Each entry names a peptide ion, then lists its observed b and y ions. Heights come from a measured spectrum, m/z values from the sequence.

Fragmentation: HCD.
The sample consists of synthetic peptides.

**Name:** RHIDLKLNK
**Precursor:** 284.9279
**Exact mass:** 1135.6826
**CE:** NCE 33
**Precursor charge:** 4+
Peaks
(147.11 | 31.2) (y1)
(147.59 | 40.3) (b2 2+)
(204.13 | 5.4) (b3 2+)
(261.16 | 42.8) (y2)
(261.64 | 56.1) (b4 2+)
(294.17 | 100.0) (b2)
(374.24 | 20.5) (y3)
(407.25 | 10.8) (b3)
(502.33 | 14.1) (y4)
(522.28 | 97.2) (b4)
(635.36 | 6.7) (b5)

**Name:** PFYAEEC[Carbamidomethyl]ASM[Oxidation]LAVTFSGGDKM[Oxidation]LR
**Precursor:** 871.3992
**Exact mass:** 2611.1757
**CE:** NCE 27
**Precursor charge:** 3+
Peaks
(175.12 | 9.3) (y1)
(245.13 | 100.0) (b2)
(408.19 | 72.6) (b3)
(479.23 | 41.1) (b4)
(564.28 | 23.3) (y10 2+)
(608.27 | 34.9) (b5)
(613.81 | 22.7) (y11 2+)
(737.31 | 27.8) (b6)
(792.40 | 24.5) (y7)
(822.91 | 26.8) (y15 2+)
(858.43 | 22.0) (y16 2+)
(879.44 | 39.2) (y8)
(938.44 | 34.7) (y17 2+)
(968.38 | 16.3) (b8)
(1002.96 | 53.4) (y18 2+)
(1026.50 | 41.6) (y9)
(1067.48 | 45.3) (y19 2+)
(1103.00 | 50.9) (y20 2+)
(1127.55 | 60.8) (y10)
(1184.53 | 77.6) (y21 2+)
(1202.45 | 21.0) (b10)
(1226.62 | 32.0) (y11)

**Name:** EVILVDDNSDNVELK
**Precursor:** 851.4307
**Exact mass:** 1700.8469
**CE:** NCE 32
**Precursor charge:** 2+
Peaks
(147.11 | 10.9) (y1)
(229.12 | 100.0) (b2)
(260.20 | 12.1) (y2)
(342.20 | 86.5) (b3)
(389.24 | 15.6) (y3)
(455.29 | 31.1) (b4)
(488.31 | 8.4) (y4)
(554.35 | 4.3) (b5)
(602.35 | 16.6) (y5)
(680.83 | 1.9) (y12 2+)
(717.38 | 8.1) (y6)
(804.41 | 11.6) (y7)
(918.45 | 19.0) (y8)
(985.48 | 1.9) (b9)
(1033.48 | 26.8) (y9)
(1148.51 | 98.8) (y10)
(1247.57 | 63.9) (y11)
(1360.66 | 29.4) (y12)
(1473.74 | 7.0) (y13)